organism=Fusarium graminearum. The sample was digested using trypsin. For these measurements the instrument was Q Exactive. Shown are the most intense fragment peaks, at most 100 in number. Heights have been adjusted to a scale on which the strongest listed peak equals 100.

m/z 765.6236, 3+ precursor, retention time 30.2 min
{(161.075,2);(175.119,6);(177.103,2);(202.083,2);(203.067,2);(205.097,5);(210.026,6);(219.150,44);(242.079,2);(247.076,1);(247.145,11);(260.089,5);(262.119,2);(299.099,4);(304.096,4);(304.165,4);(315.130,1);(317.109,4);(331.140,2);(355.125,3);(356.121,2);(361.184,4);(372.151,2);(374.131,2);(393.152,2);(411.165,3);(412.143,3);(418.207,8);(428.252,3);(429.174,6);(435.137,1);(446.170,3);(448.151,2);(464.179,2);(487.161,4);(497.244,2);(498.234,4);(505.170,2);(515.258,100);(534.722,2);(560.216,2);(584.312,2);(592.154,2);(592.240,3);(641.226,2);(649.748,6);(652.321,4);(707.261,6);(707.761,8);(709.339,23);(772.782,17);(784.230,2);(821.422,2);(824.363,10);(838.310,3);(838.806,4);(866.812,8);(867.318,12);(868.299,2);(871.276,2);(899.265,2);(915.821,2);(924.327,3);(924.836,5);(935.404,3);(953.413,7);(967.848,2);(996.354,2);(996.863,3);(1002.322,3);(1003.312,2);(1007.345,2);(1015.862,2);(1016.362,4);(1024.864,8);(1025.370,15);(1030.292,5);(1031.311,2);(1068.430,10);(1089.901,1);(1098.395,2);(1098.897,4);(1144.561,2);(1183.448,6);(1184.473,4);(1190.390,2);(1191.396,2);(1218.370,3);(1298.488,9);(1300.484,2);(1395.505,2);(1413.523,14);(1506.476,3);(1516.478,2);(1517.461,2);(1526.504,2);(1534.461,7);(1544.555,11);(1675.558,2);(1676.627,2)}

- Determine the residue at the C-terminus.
  Arginine (R).

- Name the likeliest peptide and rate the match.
  VFGGSDGMMDDDDEDGHPGGER
Certainty: very strong, 99%

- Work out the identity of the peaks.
  y1 (175.119) | y4 (418.207) | y5 (515.258) | y6 (652.321) | y7 (709.339) | y8 (824.363) | y9 (953.413) | y10 (1068.430) | y10++ (534.722) | y11 (1183.448) | y11++ (592.240) | y12 (1298.488) | y12++ (649.748) | y13 (1413.523) | y13++ (707.261) | y14 (1544.555) | y14++ (772.782) | y15++ (838.310) | y16++ (866.812) | y17++ (924.327) | y20++ (1024.864) | y21++ (1098.395) | b2 (247.145) | b3 (304.165) | b4 (361.184) | b19++ (967.848) | b20++ (996.354) | y5-H2O (497.244) | y5-NH3 (498.234) | y9-H2O (935.404) | y12-NH3++ (641.226) | y13-H2O (1395.505) | y17-NH3++ (915.821) | y20-H2O++ (1015.862) | y20-NH3++ (1016.362) | y21-NH3++ (1089.901) | a2 (219.150) | int FG-CO (177.103) | int GGS (202.083) | int SD (203.067) | int FG (205.097) | int GSD-H2O (242.079) | int MD (247.076) | int GSD (260.089) | int FGG (262.119) | int DGM (304.096) | int GGSD (317.109) | int DGMM (435.137) | y13++ 13C (707.761) | y15++ 13C (838.806) | y16++ 13C (867.318) | y17++ 13C (924.836) | b20++ 13C (996.863) | y20++ 13C (1025.370) | y21++ 13C (1098.897)

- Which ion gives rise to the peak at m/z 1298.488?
  Peak at m/z 1298.488, assigned y12: the last 12 residues (DDDEDGHPGGER), charge 1+.